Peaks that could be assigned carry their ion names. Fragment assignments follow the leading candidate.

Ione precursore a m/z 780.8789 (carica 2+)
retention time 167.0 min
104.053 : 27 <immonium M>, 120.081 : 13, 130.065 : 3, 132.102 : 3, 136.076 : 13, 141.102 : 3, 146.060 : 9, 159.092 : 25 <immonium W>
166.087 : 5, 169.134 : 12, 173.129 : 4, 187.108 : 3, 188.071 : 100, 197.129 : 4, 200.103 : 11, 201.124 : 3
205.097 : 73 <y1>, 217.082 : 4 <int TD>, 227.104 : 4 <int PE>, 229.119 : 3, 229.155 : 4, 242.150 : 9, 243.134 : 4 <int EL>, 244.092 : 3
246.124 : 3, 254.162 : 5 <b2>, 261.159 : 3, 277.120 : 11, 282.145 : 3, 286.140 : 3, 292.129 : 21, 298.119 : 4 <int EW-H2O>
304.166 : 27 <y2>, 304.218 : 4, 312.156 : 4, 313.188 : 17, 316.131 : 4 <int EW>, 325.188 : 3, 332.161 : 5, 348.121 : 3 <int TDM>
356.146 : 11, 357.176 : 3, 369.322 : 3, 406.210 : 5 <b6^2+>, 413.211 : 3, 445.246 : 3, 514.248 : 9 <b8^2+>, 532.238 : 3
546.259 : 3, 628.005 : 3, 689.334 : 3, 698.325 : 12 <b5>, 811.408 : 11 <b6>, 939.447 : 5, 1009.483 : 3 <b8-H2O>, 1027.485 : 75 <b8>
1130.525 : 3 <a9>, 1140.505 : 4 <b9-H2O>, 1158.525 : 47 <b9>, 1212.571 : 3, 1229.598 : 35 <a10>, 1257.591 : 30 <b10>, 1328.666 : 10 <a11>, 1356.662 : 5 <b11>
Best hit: RPEWELTDMVVW
Confidence in the match: almost certain
Mods: none
Theoretical neutral mass: 1559.7442 Da
Bond coverage: 7 of 11
Protein match: Dehydrogenase/reductase SDR family member 7 (DHRS7, Q9Y394)
Protein positions: 43-54
Protein's organism: Homo sapiens
Measured neutral mass: 1559.743 Da
Specificity: one end was not made by the enzyme
Order not fixed by the main ion series: R1-P2, E3-E5, T7-D8

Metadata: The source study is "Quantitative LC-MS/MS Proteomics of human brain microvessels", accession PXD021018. Source organism: Homo sapiens. Label-free quantitative proteomics of microvessels isolated from human brain samples to measure drug-metabolizing enzymes, transporters and other proteins for use in physiologically based pharmacokinetic models. The samples are individual donor brains. The sample: material: brain microvessels; extract: tryptic peptides (FASP). Peptides were produced with trypsin as the protease. The spectra come from Q Exactive HF, and fragmentation was by HCD.